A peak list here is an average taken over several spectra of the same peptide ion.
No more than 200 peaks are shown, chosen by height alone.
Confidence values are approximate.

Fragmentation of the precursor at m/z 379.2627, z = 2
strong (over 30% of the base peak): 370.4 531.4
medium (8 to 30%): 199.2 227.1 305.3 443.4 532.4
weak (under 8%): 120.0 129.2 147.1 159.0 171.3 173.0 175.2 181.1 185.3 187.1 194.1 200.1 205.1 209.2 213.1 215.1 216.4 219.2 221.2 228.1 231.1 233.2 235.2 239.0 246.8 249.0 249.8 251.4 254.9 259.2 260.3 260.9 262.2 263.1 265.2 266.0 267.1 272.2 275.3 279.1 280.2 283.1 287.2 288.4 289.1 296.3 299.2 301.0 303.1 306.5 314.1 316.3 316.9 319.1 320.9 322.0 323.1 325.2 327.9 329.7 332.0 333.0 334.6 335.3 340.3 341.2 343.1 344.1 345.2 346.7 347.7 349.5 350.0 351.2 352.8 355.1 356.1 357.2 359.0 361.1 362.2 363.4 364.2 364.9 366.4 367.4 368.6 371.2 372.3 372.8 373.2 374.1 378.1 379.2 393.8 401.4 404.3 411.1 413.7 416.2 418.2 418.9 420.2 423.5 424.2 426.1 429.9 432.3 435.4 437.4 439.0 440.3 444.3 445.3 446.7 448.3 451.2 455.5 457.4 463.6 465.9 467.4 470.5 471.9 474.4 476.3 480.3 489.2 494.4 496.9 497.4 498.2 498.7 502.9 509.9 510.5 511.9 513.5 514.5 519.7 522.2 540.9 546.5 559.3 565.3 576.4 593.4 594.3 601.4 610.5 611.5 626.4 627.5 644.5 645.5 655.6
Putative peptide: LISALLK (0.50); else LLSALLK (0.35)
Leucine and isoleucine cannot be told apart here.
Assigned peaks (top candidate):
ion	m/z
a(2)+	199.2
b(2)+	227.1
y(6)++	323.1
precursor-H2O++	370.4
y(5)+	531.4
y(5)+ 13C	532.4
y(6)+	644.5
y(6)+ 13C	645.5

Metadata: The sample derives from Schizosaccharomyces pombe. Fragmentation was done with CID. Fragment tolerance: 0.5 m/z.